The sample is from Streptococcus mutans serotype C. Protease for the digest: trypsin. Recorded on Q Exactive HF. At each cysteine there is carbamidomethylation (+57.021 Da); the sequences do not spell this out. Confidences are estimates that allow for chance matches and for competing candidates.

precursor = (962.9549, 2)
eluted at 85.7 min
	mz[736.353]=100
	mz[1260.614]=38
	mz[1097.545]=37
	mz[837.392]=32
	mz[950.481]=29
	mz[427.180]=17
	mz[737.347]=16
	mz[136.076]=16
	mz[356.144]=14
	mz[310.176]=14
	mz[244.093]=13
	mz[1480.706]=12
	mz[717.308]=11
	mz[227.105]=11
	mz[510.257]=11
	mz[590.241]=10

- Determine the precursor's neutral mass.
  1923.895 Da [(m/z − 1.00728) × 2].

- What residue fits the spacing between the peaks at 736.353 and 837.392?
  Observed difference: 101.039. Matching residue: threonine (T). Residue mass: 101.048.

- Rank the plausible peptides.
  LSDEGYYFLTPEEAYK
Match confidence: 90%

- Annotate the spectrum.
  136.076 [immonium Y]; 227.105 [internal PE]; 310.176 [y2]; 356.144 [internal PEE]; 427.180 [b4-H2O]; 510.257 [y4]; 590.241 [internal PEEAY]; 736.353 [y6]; 837.392 [y7]; 950.481 [y8]; 1097.545 [y9]; 1260.614 [y10]; 1480.706 [y12]

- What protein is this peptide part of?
  Polysaccharide deacetylase family protein (IGS65_003395, A0AAX1K4G2), residues 112 to 127.

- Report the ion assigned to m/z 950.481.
  Identity of m/z 950.481: y8 - the last 8 residues (LTPEEAYK), charge 1+.

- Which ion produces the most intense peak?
  The peak at m/z 736.353 is assigned to y6, which represents the last 6 residues (PEEAYK), charge 1+.

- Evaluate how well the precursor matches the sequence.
  Calculated m/z: 962.9462; error: +9.0 ppm.